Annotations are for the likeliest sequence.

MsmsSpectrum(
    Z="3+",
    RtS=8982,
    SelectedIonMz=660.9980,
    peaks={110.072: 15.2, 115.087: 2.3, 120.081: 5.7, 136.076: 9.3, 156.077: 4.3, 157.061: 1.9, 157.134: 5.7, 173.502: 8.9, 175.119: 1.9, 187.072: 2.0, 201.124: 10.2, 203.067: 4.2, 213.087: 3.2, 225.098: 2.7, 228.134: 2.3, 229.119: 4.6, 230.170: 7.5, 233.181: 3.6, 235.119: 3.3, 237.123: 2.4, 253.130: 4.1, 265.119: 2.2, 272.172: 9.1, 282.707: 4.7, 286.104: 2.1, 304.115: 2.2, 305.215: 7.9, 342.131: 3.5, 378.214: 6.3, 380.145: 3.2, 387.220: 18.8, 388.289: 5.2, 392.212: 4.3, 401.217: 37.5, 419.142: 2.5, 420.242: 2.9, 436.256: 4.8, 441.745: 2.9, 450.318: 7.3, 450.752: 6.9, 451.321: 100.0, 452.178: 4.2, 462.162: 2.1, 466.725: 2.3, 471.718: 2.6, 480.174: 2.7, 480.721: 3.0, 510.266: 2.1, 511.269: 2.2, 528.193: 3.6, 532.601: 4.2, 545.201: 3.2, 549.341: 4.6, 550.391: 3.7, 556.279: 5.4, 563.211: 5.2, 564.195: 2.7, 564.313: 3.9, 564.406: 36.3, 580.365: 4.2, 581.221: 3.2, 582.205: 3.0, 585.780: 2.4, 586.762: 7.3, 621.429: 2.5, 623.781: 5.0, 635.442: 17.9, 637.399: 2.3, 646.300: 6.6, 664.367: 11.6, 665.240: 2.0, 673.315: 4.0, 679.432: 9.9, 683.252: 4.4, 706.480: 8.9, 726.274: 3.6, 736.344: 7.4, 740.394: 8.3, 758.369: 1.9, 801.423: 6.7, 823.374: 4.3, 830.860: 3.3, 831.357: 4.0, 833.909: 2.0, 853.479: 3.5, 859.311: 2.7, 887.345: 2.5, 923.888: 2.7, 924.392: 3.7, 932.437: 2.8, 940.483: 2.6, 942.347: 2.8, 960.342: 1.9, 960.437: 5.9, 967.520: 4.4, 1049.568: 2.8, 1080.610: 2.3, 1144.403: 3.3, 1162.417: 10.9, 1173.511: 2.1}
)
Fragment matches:
y1 +K[TMTpro] 451.321
y2 +I 564.406
y2 2+ 282.707
y3 +A 635.442
y4 +A 706.480
b2 +SD 203.067
b5 +GGY 480.174
b6 +T 581.221
b8 +YD 859.311
b11 +TSD 1162.417
b5-H2O 462.162
b6-H2O 563.211
b7-H2O 726.274
b9-H2O 942.347
b11-H2O 1144.403
a5 452.178
internal DTS-H2O 286.104
internal DTS 304.115
internal TYD 380.145
internal DTSD 419.142
imm(Y) 136.076
tag ion 305.215
First choice: SDGGYTYDTSDLAAIK[TMTpro] 99%
Modifications: a TMTpro tag on K16; Precursor error: +3.7 ppm; Intensity explained: 38%; Backbone bonds with an ion: 9 of 15; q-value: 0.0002; Observed mass: 1979.972 Da; Order not fixed by the main ion series: S1-D2, G3-Y5, Y7-D8, T9-D11

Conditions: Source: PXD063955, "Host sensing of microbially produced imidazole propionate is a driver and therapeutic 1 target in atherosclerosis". Sample species: Mus musculus. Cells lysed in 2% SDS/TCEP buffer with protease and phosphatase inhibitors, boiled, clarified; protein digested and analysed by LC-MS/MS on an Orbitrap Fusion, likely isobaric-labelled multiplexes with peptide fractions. Protein cleavage by trypsin. MS2 spectra: HCD, acquired on Orbitrap Fusion.